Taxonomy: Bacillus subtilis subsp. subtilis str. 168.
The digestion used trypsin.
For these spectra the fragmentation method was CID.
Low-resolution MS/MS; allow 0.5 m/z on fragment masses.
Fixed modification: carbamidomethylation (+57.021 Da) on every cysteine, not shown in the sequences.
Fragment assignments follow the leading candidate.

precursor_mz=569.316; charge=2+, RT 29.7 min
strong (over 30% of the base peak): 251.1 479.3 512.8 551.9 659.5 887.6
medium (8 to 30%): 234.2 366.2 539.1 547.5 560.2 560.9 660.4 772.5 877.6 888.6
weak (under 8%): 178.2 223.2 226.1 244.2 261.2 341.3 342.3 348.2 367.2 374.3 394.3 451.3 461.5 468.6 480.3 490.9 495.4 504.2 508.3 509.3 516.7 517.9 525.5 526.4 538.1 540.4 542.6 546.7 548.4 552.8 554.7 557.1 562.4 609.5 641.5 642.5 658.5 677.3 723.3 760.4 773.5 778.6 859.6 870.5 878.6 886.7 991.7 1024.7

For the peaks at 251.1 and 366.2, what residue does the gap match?
Spacing 115.1 -> aspartate (D), residue mass 115.0.

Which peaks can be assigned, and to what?
261.2 = y2; 659.5 = y6; 772.5 = y7; 887.6 = y8; 512.8 = y9(2+); 251.1 = b2; 366.2 = b3; 479.3 = b4; 677.3 = b6; 877.6 = b8; 244.2 = y2-NH3; 342.3 = y3-H2O; 641.5 = y6-H2O; 870.5 = y8-NH3; 234.2 = b2-NH3; 348.2 = b3-H2O; 760.4 = b7-H2O; 859.6 = b8-H2O; 223.2 = a2; 451.3 = a4; 560.2 = prec-H2O(2+); 367.2 = b3 13C; 480.3 = b4 13C; 660.4 = y6 13C; 773.5 = y7 13C; 878.6 = b8 13C; 888.6 = y8 13C

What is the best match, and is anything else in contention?
LHDIPTTVNK 0.99

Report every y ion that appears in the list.
y2, y6, y7, y8 and y9.

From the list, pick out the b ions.
b2, b3, b4, b6 and b8.

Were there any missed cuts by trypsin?
No site was missed.

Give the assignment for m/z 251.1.
The signal at m/z 251.1 is annotated b2: the first 2 residues (LH), charge 1+.